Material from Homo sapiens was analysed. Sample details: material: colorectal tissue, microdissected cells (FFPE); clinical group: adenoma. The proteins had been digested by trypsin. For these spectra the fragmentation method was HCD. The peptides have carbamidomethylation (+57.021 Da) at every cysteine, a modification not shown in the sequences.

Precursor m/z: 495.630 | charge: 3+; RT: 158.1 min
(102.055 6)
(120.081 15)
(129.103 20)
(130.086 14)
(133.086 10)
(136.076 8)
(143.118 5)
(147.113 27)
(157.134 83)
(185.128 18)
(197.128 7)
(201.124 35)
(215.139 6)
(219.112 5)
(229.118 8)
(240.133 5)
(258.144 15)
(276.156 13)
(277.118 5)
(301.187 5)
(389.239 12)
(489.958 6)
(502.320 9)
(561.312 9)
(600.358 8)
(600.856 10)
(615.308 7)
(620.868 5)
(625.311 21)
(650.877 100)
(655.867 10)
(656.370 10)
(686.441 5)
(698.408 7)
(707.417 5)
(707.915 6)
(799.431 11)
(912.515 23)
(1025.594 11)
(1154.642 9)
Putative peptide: ALTERLDALLLEK (high, 99%)
Theoretical neutral mass: 1483.8610 Da
Taxon: Homo sapiens
Observed mass: 1483.868 Da
Ion assignments: 147.113 [y(1) +K], 276.156 [y(2) +E], 389.239 [y(3) +L], 502.320 [y(4) +L], 686.441 [y(6) +AL], 600.358 [y(10) 2+], 650.877 [y(11) 2+ +T], 707.417 [y(12) 2+ +L], 185.128 [b(2) +AL], 799.431 [b(7)], 129.103 [y(1)-H2O], 130.086 [y(1)-NH3], 258.144 [y(2)-H2O], 698.408 [y(12)-H2O 2+], 157.134 [a(2)], 489.958 [precursor-NH3 3+], 197.128 [int LT-H2O], 201.124 [int LD-CO], 215.139 [int LT], 229.118 [int LD], 102.055 [Imm-E], 600.856 [y(10) 2+ 13C], 707.915 [y(12) 2+ 13C]